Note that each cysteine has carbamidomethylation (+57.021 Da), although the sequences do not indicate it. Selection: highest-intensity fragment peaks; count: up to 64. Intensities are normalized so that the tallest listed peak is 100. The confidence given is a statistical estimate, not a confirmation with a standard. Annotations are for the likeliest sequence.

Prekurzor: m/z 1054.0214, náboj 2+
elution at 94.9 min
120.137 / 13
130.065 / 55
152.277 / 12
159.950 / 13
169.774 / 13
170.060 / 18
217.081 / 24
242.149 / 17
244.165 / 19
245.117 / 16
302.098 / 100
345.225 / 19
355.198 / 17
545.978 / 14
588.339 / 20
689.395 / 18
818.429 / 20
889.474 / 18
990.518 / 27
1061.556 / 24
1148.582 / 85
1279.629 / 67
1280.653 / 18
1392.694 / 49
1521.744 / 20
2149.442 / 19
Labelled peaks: y3 +GIR (345.225), y6 +SGV (588.339), y7 +T (689.395), y8 +E (818.429), y9 +A (889.474), y10 +T (990.518), y11 +A (1061.556), y12 +S (1148.582), y13 +M (1279.629), y14 +L (1392.694), y15 +E (1521.744), b2 +SE (217.081), internal LQ (242.149)
Possible sequences: {"SELQQELMSATAETSGVGIR": "99%"}
Chemical formula: C86H147N25O34S | Backbone bonds with an ion: 12 of 19 | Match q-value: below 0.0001 | Source protein: PTS N-acetylgalactosamine transporter subunit IIB (BSQ49_04065, A0A3Q8CCS3) | Location: 43-62 | Precursor neutral mass: 2106.028 Da | Order not shown by the fragments: S1-E2, L3-Q5, S15-V17, G18-R20

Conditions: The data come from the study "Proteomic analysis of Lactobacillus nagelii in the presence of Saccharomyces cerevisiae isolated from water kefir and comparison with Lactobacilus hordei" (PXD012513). Peptides were generated by digestion with trypsin. Acquisition: HCD on Q Exactive HF.